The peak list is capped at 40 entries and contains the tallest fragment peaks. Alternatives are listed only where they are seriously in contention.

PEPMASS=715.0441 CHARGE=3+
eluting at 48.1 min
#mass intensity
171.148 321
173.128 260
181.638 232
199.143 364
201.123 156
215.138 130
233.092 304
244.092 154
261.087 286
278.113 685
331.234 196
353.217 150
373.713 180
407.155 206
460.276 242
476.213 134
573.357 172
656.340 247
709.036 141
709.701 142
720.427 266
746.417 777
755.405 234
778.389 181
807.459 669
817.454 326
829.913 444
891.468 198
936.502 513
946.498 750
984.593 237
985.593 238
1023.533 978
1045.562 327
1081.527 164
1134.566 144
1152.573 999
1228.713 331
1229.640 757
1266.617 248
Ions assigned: 746.417 -> y(6); 373.713 -> y(6)^2+; 817.454 -> y(7) +A; 946.498 -> y(8) +E; 1045.562 -> y(9) +V; 1081.527 -> b(9)-NH3; 709.036 -> parent-H2O^3+
Putative peptide: QSNNQVEK[+57.0215]LVEAPVEFVR (confidence 0.30)
Neutral mass: 2142.110 Da

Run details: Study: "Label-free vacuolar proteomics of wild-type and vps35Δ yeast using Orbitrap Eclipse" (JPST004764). Biological source: Saccharomyces cerevisiae. Enzyme: trypsin. Precursors were fragmented using HCD; instrument: Orbitrap Eclipse.